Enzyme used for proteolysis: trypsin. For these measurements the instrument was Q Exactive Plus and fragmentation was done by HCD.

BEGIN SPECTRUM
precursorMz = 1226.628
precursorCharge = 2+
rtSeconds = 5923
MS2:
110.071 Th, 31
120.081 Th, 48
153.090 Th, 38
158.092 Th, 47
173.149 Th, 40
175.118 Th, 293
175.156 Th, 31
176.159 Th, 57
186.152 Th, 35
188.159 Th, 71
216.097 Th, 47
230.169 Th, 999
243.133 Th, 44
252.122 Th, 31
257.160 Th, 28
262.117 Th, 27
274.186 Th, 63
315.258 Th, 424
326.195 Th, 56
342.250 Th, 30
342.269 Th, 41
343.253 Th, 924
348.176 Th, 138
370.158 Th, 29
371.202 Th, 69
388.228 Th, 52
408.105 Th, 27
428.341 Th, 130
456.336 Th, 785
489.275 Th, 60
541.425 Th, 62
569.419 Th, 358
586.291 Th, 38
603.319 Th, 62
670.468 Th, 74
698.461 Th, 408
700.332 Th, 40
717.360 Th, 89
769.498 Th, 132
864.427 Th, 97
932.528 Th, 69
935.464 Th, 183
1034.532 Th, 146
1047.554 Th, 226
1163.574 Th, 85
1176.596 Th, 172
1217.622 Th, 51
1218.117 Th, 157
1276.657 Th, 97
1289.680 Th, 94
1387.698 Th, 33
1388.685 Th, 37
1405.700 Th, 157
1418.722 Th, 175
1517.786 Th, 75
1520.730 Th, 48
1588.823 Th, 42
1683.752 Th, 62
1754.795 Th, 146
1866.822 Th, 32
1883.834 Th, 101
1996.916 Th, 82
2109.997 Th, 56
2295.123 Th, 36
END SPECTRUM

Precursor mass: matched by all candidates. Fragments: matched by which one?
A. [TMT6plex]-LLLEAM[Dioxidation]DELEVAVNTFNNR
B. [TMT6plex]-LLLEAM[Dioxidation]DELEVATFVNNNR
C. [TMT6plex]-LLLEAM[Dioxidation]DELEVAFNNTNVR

C, peptide [TMT6plex]-LLLEAM[Dioxidation]DELEVAFNNTNVR. Matches (b and y ions) = 25 for A, 25 for B and 30 for C.

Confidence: good
Annotated peaks:
120.081  immonium F
158.092  y1-NH3
175.118  y1
216.097  NT internal
230.169  tag ion
243.133  LE internal
257.160  y2-NH3
262.117  FN internal
274.186  y2
315.258  a1
343.253  b1
371.202  y3-NH3
388.228  y3
408.105  M[Dioxidation]DE internal
428.341  a2
456.336  b2
489.275  y4
541.425  a3
569.419  b3
586.291  y5-NH3
603.319  y5
670.468  a4
698.461  b4
700.332  y6-NH3
717.360  y6
769.498  b5
864.427  y7
932.528  b6
935.464  y8
1034.532  y9
1047.554  b7
1163.574  y10
1176.596  b8
1217.622  p-H2O 2+
1218.117  p-NH3 2+
1276.657  y11
1289.680  b9
1387.698  y12-H2O
1388.685  y12-NH3
1405.700  y12
1418.722  b10
1517.786  b11
1520.730  y13
1588.823  b12
1683.752  y14
1754.795  y15
1866.822  y16-NH3
1883.834  y16
1996.916  y17
2109.997  y18